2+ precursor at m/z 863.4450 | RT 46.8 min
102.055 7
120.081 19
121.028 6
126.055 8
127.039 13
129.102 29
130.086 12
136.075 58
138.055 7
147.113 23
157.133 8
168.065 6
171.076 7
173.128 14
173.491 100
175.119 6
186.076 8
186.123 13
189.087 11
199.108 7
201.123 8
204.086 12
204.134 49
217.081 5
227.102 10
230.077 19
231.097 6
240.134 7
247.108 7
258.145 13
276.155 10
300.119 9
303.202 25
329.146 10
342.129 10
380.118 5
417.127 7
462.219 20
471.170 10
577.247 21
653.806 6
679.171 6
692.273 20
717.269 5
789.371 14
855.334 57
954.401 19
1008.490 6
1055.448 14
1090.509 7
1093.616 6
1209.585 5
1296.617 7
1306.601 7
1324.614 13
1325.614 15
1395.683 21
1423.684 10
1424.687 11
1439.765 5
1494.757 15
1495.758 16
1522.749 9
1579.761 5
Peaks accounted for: 147.113 y1 +K; 204.134 y2 +G; 303.202 y3 +V; 1093.616 y10; 189.087 b2 +TS; 789.371 b7; 1090.509 b10 +PFG; 1324.614 b12 +FS; 1423.684 b13 +V; 1522.749 b14 +V; 1579.761 b15 +G; 129.102 y1-H2O; 130.086 y1-NH3; 186.123 y2-H2O; 171.076 b2-H2O; 300.119 b3-H2O; 1306.601 b12-H2O; 653.806 b12-H2O(2+); 1296.617 a12; 1395.683 a13; 1494.757 a14; 102.055 imm(E); 120.081 imm(F); 1325.614 b12 isotope; 1424.687 b13 isotope; 1495.758 a14 isotope
Candidate peptides: {"TSETVDRPFGFSVVGK": "99%"}
Modifications: none
Elemental formula: C77H120N20O25
Precursor error: +1.2 ppm
Share of listed intensity explained: 40%
Observed mass: 1724.875 Da
Order not shown by the fragments: T1-S2, E3-D6, P8-G10, F11-S12

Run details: Enzyme: trypsin. Instrument: Orbitrap Fusion; fragmentation: HCD.